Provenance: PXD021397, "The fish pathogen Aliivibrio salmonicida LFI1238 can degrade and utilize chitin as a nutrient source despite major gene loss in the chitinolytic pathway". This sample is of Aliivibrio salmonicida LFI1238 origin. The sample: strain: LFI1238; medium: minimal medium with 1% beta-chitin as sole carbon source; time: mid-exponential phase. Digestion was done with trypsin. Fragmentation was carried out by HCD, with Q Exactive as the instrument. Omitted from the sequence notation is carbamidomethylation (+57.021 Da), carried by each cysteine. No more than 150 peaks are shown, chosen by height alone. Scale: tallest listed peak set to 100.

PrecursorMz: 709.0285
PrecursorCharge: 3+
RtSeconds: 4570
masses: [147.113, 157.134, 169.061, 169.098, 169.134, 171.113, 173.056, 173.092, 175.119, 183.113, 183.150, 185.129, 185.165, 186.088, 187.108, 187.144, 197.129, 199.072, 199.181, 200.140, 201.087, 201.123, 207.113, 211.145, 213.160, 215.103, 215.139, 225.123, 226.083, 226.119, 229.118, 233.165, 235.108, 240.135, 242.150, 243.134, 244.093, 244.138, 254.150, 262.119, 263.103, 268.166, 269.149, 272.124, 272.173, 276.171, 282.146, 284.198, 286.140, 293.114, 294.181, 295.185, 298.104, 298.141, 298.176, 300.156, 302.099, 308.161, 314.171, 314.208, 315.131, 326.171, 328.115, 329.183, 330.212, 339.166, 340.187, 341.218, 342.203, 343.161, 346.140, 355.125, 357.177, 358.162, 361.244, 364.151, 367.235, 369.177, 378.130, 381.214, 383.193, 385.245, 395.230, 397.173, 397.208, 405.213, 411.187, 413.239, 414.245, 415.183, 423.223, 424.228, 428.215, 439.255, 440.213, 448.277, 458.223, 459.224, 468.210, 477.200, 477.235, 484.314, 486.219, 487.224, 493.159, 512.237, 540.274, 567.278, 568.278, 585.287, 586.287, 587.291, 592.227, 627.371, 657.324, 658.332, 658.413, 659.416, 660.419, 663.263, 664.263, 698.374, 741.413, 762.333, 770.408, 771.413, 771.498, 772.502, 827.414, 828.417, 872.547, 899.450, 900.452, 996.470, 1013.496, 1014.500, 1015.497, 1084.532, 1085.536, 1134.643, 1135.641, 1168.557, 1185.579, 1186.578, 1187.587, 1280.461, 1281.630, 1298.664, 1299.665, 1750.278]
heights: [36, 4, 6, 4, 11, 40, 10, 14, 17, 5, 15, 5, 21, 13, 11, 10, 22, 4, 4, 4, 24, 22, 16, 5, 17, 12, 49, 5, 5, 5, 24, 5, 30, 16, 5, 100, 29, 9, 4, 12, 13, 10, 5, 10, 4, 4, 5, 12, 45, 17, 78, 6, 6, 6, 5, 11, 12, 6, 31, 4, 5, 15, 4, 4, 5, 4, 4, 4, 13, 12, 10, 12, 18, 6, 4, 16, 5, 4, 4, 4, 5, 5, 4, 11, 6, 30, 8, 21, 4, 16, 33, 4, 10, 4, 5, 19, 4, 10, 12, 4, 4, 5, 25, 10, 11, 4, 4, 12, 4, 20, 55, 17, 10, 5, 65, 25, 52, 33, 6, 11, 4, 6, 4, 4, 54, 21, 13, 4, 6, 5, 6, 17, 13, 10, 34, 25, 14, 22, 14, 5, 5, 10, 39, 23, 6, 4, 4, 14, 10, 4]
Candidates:
#1 GDLEAVLELTANELAYEFK (prob. 0.99)
Modified residues: none
Formula: C96H149N21O33
Calculated mass: 2124.0627 Da
Mass error: +0.5 ppm
Matched intensity: 50%
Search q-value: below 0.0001
Neutral mass: 2124.064 Da
Fragment assignments: 147.11 y1, 294.18 y2, 423.22 y3, 586.29 y4, 657.32 y5, 770.41 y6, 899.45 y7, 1013.50 y8, 1084.53 y9, 1185.58 y10, 1298.66 y11, 173.06 b2, 286.14 b3, 415.18 b4, 486.22 b5, 585.29 b6, 698.37 b7, 827.41 b8, 276.17 y2-H2O, 405.21 y3-H2O, 568.28 y4-H2O, 996.47 y8-NH3, 1168.56 y10-NH3, 1281.63 y11-NH3, 397.17 b4-H2O, 468.21 b5-H2O, 567.28 b6-H2O, 458.22 a5, 282.15 int. EAV-H2O, 284.20 int. AVL, 300.16 int. EAV, 314.17 int. LEA, 315.13 int. ANE, 339.17 int. NEL-H2O, 342.20 int. VLE, 346.14 int. AYE-H2O, 357.18 int. NEL, 358.16 int. DLE, 364.15 int. AYE, 413.24 int. LEAV, 428.22 int. ANEL, 477.24 int. ELAY, 295.19 y2+i, 414.25 int. LEAV+i, 424.23 y3+i, 487.22 b5+i, 587.29 y4+i, 658.33 y5+i, 771.41 y6+i, 828.42 b8+i, 900.45 y7+i, 1014.50 y8+i, 1015.50 y8+2i, 1085.54 y9+i, 1186.58 y10+i, 1187.59 y10+2i, 1299.67 y11+i
Another precursor seems to contribute: AVDDFDVIIDFTLPISTLK/3 at m/z 708.05, with 171.11 b2, 361.24 y3, 448.28 y4, 658.41 y6, 663.26 b6, 762.33 b7, 771.50 y7, 872.55 y8, 1134.64 y10